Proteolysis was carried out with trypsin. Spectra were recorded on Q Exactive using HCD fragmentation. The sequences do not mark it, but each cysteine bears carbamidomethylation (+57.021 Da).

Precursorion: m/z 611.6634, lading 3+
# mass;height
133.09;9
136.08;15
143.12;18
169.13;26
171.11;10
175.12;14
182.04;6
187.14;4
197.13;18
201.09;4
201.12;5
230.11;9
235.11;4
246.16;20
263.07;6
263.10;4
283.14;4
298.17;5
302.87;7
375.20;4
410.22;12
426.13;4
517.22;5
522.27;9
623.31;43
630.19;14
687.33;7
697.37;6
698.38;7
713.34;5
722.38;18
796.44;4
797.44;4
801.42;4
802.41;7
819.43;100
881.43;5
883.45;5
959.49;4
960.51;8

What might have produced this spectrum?
AVTQSAEITIPVTFEAR (firm, 99%)

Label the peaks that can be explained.
175.12 [y1+] | 246.16 [y2+] | 375.20 [y3+] | 522.27 [y4+] | 623.31 [y5+] | 722.38 [y6+] | 819.43 [y7+] | 410.22 [y7++] | 171.11 [b2+] | 687.33 [b7+] | 801.42 [y7-H2O+] | 802.41 [y7-NH3+] | 883.45 [b9-H2O+] | 143.12 [a2+] | 169.13 [PV-CO internal] | 197.13 [PV internal] | 201.09 [AE internal] | 201.12 [VT internal] | 230.11 [TQ internal] | 298.17 [PVT internal]